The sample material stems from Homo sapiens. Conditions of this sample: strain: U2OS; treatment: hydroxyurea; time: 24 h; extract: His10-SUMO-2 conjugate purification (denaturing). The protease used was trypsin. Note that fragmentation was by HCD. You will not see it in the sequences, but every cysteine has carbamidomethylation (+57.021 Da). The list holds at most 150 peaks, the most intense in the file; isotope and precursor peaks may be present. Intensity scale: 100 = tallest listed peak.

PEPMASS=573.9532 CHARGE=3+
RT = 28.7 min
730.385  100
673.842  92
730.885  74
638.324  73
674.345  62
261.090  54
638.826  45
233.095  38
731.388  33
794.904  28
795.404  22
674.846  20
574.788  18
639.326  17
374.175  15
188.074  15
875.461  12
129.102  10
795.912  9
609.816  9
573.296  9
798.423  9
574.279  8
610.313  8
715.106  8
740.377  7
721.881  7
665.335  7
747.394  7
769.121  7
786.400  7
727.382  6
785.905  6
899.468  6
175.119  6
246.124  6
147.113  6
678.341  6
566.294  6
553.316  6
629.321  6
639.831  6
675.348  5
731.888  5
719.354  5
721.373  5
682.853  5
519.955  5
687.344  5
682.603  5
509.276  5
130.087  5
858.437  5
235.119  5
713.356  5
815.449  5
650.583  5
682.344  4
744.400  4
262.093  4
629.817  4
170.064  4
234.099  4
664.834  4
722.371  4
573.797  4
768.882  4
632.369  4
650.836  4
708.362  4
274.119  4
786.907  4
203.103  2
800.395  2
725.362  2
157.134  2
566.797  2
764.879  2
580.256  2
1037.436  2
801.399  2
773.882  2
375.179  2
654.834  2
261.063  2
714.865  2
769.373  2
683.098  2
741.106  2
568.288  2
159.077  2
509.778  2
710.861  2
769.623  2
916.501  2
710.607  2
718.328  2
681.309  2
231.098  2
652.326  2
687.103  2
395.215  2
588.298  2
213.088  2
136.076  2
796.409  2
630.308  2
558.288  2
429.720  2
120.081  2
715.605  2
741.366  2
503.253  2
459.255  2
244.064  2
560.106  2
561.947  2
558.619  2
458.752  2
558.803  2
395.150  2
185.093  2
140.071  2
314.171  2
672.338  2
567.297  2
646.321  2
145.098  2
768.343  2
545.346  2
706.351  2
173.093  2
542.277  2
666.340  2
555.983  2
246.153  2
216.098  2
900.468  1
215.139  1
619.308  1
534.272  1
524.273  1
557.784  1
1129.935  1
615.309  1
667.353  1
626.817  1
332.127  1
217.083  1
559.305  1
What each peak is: 175.119 y(1) +R; 246.153 y(2) +A; 815.449 y(8); 916.501 y(9) +T; 458.752 y(9)++; 509.276 y(10)++ +T; 566.294 y(11)++ +N; 609.816 y(12)++ +S; 638.324 y(13)++ +G; 673.842 y(14)++ +A; 730.385 y(15)++ +L; 794.904 y(16)++ +E; 261.090 b(2) +ME; 374.175 b(3) +L; 553.316 y(5)-NH3; 727.382 y(7)-NH3; 798.423 y(8)-NH3; 899.468 y(9)-NH3; 557.784 y(11)-NH3++; 629.321 y(13)-H2O++; 664.834 y(14)-H2O++; 665.335 y(14)-NH3++; 721.373 y(15)-H2O++; 785.905 y(16)-H2O++; 786.400 y(16)-NH3++; 233.095 a(2); 145.098 internal TA-CO; 159.077 internal AS; 173.093 internal TA; 185.093 internal SP; 203.103 internal TT; 216.098 internal NT; 314.171 internal ELA; 234.099 a(2) M+1; 262.093 b(2) M+1; 375.179 b(3) M+1; 459.255 y(9)++ M+1; 509.778 y(10)++ M+1; 558.288 y(11)-NH3++ M+1; 566.797 y(11)++ M+1; 567.297 y(11)++ M+2; 610.313 y(12)++ M+1; 629.817 y(13)-H2O++ M+1; 638.826 y(13)++ M+1; 639.326 y(13)++ M+2; 639.831 y(13)++ M+3; 674.345 y(14)++ M+1; 674.846 y(14)++ M+2; 675.348 y(14)++ M+3; 721.881 y(15)-H2O++ M+1; 730.885 y(15)++ M+1; 731.388 y(15)++ M+2; 731.888 y(15)++ M+3; 786.907 y(16)-NH3++ M+1; 795.404 y(16)++ M+1; 795.912 y(16)++ M+2; 796.409 y(16)++ M+3; 900.468 y(9)-NH3 M+1
Match: MELAGSNTTASSPARAR, probability 0.99
Elemental formula: C68H118N24O26S; Mass error: +0.5 ppm; Cleavages seen: 11 of 16